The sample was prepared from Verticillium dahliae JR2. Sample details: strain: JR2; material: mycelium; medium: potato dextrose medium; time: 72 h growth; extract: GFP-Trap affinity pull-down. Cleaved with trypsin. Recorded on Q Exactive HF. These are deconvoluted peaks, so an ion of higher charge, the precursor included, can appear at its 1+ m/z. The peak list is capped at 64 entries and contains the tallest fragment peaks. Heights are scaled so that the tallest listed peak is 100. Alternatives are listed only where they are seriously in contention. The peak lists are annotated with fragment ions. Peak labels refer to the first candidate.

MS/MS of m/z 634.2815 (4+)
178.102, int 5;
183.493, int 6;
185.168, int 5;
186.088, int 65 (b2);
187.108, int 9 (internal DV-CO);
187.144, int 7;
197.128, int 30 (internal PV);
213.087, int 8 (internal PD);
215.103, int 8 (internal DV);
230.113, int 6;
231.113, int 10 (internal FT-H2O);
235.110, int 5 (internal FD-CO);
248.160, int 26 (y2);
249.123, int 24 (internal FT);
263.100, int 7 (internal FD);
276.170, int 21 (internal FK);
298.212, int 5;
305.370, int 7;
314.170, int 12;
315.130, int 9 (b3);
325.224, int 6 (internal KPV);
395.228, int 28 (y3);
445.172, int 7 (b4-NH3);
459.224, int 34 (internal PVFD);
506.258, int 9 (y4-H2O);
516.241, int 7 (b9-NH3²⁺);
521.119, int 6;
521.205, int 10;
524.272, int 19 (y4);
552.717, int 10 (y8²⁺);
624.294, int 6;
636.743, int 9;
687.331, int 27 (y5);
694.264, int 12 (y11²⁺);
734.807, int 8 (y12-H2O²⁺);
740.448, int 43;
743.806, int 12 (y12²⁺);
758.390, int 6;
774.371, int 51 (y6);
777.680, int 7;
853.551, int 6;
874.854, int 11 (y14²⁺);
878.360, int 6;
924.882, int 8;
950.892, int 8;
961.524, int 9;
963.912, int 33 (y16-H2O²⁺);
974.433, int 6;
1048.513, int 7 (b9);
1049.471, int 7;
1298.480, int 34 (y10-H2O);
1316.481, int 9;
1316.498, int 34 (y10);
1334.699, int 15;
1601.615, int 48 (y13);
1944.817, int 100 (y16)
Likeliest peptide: GQEFKPVFDVAPDYESYEFTK plus a calcium ion in place of two protons (+37.947 Da), site not determined
Certainty: very likely
Organism: Verticillium dahliae; Precursor neutral mass: 2533.097 Da